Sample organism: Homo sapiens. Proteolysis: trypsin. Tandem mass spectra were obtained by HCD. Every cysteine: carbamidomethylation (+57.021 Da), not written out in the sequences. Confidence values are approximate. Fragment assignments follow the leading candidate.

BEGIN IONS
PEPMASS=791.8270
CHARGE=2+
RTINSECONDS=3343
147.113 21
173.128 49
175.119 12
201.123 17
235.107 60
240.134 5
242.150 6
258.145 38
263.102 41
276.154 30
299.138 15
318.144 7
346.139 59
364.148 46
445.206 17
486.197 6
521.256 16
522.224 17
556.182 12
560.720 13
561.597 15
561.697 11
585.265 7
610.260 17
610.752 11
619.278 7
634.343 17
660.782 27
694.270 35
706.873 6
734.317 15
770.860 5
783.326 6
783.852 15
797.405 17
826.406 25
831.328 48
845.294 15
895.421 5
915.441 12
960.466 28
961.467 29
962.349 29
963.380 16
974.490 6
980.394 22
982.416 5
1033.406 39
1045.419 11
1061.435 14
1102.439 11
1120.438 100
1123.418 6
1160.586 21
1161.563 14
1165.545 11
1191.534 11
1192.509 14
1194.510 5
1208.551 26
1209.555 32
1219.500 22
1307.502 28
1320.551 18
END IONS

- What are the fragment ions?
  y1 147.113, internal TV-CO 173.128, internal TV 201.123, a2 235.107, y2-H2O 258.145, b2 263.102, y2 276.154, b3-H2O 346.139, b3 364.148, b4-H2O 445.206, y4 522.224, y10^2 560.720, y11^2 610.260, y12^2 660.782, y6 694.270, y13^2 734.317, y7 831.328, y9 1033.406, b10 1061.435, y10-H2O 1102.439, y10 1120.438, y11 1219.500, b12 1307.502, y12 1320.551

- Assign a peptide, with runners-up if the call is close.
  DFTVSAMHGDMDQ[+0.9840]K
Estimated probability: 99%

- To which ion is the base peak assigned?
  What appears at m/z 1120.438 is y10, namely the last 10 residues (SAMHGDMDQK), charge 1+.

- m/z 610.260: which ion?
  mz=610.260; ion=y11^2; description=the last 11 residues (VSAMHGDMDQK), charge 2+